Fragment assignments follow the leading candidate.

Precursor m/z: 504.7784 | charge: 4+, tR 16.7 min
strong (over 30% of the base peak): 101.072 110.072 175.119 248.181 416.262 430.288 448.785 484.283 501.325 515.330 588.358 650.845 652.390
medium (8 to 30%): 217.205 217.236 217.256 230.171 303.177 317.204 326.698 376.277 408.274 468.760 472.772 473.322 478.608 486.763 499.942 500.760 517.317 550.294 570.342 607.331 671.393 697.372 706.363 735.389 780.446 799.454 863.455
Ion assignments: 175.119 -> y1+ +R, 448.785 -> y5++, 607.331 -> y8++ +SDD, 650.845 -> y9++ +S, 317.204 -> b1+ +[+229.1629]-S, 430.288 -> b2+ +L, 501.325 -> b3+ +A, 588.358 -> b4+ +S, 706.363 -> y10-NH3++, 570.342 -> b4-H2O+, 101.072 -> imm Q, 110.072 -> imm H, 230.171 -> cleaved tag
Interpretation: [+229.1629]-SLASQSSDDHLNK[+229.1629]R
Confidence: secure, 99%
PTMs: a TMT 6/10/11-plex tag on the N-terminus and a TMT 6/10/11-plex tag on K13 | Chemical formula: C78[13C]8H144N24[15N]2O29 | From protein: Nuclear envelope pore membrane protein POM 121 (Pom121, P52591) | Location: 349-362 | Protein's organism: Rattus norvegicus | Precursor neutral mass: 2015.084 Da | Order not fixed by the main ion series: S7-D9, H10-K13
Looks chimeric with: [+229.1629]-TVSAM[+15.9949]QHVLQR (3+, m/z 505.62): 303.177 -> y2+, 416.262 -> y3+, 515.330 -> y4+, 517.317 -> b3+, 652.390 -> y5+, 735.389 -> b5+, 780.446 -> y6+, 863.455 -> b6+

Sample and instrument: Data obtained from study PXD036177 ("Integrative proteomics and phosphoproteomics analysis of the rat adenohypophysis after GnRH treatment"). The sample material stems from Rattus norvegicus. Sample details: material: adenohypophysis; multiplexed conditions: negative control and GnRH (gonadorelin) treated. Digestion protease: trypsin. Setup: Q Exactive HF, HCD.